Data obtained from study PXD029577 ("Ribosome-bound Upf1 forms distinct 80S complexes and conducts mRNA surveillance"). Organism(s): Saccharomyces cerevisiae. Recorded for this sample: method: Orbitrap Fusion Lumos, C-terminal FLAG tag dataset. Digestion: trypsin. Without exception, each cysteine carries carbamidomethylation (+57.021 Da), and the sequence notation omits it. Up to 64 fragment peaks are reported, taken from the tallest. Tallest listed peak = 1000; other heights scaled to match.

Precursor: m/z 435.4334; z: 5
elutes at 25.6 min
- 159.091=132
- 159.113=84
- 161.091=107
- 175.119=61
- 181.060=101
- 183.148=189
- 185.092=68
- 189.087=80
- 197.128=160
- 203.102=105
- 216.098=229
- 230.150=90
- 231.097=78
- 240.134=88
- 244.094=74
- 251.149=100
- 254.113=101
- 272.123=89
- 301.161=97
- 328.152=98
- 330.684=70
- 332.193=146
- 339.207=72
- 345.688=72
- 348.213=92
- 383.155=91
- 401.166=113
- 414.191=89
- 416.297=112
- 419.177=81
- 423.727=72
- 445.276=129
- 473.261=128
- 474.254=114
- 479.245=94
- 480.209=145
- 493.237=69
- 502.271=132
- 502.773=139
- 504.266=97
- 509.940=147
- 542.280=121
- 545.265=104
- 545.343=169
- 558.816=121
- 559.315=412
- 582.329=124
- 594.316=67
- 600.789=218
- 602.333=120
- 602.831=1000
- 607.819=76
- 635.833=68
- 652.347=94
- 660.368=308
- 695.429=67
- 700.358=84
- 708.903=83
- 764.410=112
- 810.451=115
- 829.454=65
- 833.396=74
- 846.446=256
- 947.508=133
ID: STTEPIQLNNKHDLHLGQK, 99%
Matched intensity: 20%
Cleavages seen: 10 of 18
Residues whose order the peaks leave open: S1-T2, T3-E4, I6-L8, N9-K11, G17-K19
Interpreted peaks:
332.193: y3
445.276: y4
582.329: y5
695.429: y6
348.213: y6^2
810.451: y7
947.508: y8
474.254: y8^2
652.347: y11^2
829.454: y14^2
189.087: b2
419.177: b4
764.410: y13-NH3^2
272.123: b3-H2O
401.166: b4-H2O
161.091: a2
Probably mixed in: SQNEWDELRK, charge 3, m/z 435.55; its peaks: b2 216.098, y3 416.297, y4 545.343, y5 660.368, y6 846.446